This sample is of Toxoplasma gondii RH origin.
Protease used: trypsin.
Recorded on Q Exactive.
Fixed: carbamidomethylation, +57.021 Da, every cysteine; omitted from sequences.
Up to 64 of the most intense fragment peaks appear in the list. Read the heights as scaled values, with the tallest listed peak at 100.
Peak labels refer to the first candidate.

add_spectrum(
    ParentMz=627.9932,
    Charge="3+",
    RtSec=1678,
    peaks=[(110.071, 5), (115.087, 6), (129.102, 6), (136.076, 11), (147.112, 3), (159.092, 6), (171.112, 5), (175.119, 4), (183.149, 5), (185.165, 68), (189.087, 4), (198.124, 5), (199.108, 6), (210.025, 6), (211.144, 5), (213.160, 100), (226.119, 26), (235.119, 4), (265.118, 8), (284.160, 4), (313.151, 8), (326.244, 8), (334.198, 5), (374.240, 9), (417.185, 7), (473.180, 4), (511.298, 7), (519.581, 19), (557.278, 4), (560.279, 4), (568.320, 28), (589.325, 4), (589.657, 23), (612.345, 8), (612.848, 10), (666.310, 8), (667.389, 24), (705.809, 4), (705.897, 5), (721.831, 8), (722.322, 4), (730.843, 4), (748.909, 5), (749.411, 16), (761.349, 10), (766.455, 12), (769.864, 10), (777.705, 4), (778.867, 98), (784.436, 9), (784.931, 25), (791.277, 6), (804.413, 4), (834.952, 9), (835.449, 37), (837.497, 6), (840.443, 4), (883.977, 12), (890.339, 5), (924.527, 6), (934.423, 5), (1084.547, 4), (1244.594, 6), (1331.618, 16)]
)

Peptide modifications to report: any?
No, nothing to report.

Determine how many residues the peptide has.
Residue count: 18.

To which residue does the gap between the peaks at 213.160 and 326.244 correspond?
The gap comes to 113.084. The residue that fits is leucine or isoleucine (L/I), residue mass 113.084.

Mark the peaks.
110.071 immonium H; 129.102 y1-H2O; 147.112 y1; 171.112 internal AV; 183.149 internal IP-CO; 185.165 a2; 198.124 internal PQ-CO; 211.144 internal IP; 213.160 b2; 226.119 internal PQ; 313.151 internal PQS; 326.244 b3; 334.198 y7++; 374.240 y4; 473.180 internal PQSC; 511.298 y5; 519.581 y15+++; 557.278 y16+++; 568.320 y6; 666.310 y13++; 667.389 y7; 721.831 y14-NH3++; 766.455 y8; 769.864 y15-H2O++; 778.867 y15++; 837.497 y9; 924.527 y10; 1084.547 y11; 1244.594 y12; 1331.618 y13

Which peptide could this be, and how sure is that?
VIIPQSCCSAVVGHGGLK, confident, 99%